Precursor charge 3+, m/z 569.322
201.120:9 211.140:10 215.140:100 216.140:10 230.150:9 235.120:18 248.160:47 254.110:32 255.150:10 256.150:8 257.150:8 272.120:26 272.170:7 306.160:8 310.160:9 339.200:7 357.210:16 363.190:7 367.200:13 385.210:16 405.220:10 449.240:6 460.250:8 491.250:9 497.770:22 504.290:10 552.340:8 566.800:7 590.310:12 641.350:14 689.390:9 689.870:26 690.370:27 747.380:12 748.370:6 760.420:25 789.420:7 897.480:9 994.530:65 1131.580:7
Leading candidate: TLLPSSLPHAVVQDTK, probability 99%
Mods: none | Monoisotopic mass: 1704.9410 Da | Backbone bonds with an ion: 11 of 15 | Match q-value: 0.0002 | Precursor neutral mass: 1704.944 Da | Peptide ends: one end was not made by the enzyme | Residues the ladder does not order: T1-L2, S5-L7, T15-K16
Peak labels:
215.140	b(2)
994.530	y(9)
248.160	y(2)
690.370	y(13)^2 isotope
689.870	y(13)^2
760.420	y(7)
497.770	y(9)^2
235.120	PH internal
385.210	LPSS internal
641.350	y(12)^2
590.310	y(5)
504.290	PHAVV internal
230.150	y(2)-18
689.390	y(6)
491.250	y(4)
897.480	y(8)
460.250	y(13)^3
363.190	y(3)
449.240	y(8)^2

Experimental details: The sample derives from Rattus norvegicus. Digested with trypsin. Spectra were acquired on Q Exactive HF-X.